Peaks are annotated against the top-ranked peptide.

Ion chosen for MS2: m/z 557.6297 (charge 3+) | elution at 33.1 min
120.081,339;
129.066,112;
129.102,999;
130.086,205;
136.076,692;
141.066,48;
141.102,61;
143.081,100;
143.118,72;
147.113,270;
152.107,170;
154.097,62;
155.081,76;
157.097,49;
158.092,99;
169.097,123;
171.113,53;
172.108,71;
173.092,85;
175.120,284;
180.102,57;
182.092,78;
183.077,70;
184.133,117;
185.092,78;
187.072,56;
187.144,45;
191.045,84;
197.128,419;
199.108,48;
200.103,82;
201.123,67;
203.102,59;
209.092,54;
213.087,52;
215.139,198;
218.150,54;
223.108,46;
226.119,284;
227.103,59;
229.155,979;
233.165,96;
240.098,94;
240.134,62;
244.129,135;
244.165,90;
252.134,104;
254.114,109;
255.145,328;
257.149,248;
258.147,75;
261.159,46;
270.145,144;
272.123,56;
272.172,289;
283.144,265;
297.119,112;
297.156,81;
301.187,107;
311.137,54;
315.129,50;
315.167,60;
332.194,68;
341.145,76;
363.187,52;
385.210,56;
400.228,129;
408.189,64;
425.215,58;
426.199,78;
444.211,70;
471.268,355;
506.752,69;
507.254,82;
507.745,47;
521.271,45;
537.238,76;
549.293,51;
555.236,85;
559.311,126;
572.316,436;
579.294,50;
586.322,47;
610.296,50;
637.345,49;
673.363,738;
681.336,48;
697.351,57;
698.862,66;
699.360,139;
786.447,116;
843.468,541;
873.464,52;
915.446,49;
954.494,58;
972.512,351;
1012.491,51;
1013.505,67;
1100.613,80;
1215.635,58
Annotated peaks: y1 175.120, y2 272.172, y3 400.228, y4 471.268, y5 572.316, y6 673.363, y7 786.447, y8 843.468, y9 972.512, y10 1100.613, y11 1215.635, b2 257.149, b3 385.210, y1-NH3 158.092, y2-NH3 255.145, y9-H2O 954.494, y13-H2O++ 698.862, a2 229.155, int AQP 297.156, int QAD 315.129, int ADK 315.167, int ADKE 444.211
Best candidate: LE[Methyl]QADKEGITTAQPR, probability 0.90
Modified residues: methylation on E2
Elemental formula: C70H119N21O26
Calculated monoisotopic mass: 1669.8635 Da
Intensity explained: 38%
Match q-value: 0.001
Protein match: Glutamate mutase epsilon subunit (glmE, Q73KI2)
Position in protein: 52-66
Organism: Treponema denticola
Order not shown by the fragments: L1-E2

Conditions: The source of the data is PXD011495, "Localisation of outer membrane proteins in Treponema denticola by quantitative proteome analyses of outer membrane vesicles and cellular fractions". Sample source (organism): Treponema denticola ATCC 35405. The sample: strain: ATCC 35405. Enzymatic digestion was performed using trypsin. Data acquired on Q Exactive.